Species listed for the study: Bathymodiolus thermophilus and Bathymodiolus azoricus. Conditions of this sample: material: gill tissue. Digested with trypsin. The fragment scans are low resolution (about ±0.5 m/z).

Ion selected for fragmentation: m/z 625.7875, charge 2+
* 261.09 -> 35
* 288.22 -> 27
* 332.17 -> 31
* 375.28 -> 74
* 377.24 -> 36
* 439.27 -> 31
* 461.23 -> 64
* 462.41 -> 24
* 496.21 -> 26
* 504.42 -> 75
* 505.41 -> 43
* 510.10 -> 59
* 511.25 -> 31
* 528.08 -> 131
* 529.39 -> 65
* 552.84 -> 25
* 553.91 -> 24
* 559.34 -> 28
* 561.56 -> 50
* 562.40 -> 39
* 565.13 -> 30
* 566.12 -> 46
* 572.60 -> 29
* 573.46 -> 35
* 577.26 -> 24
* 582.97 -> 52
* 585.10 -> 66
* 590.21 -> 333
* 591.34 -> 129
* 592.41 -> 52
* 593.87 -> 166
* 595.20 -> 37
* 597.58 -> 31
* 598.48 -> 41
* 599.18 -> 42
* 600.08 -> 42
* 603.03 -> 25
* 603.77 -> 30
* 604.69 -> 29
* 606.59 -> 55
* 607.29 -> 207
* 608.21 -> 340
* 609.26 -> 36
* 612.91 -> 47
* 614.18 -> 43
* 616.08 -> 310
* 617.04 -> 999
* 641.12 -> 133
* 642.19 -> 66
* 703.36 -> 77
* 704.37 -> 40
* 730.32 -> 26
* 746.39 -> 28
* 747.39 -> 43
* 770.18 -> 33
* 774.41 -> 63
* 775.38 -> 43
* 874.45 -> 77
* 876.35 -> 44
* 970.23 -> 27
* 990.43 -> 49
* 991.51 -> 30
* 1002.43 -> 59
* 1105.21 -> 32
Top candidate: M[+15.9949]TQQELENNK (99%)
Elemental formula: C49H83N15O21S | Cleavages seen: 6 of 9 | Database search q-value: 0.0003 | Precursor neutral mass: 1249.560 Da
Explained peaks:
- 261.09: y2
- 375.28: y3
- 377.24: b3
- 504.42: y4
- 617.04: precursor-H2O^2
- 730.32: b6-NH3
- 746.39: y6
- 747.39: b6
- 874.45: y7
- 876.35: b7
- 990.43: b8
- 991.51: b8 M+1
- 1002.43: y8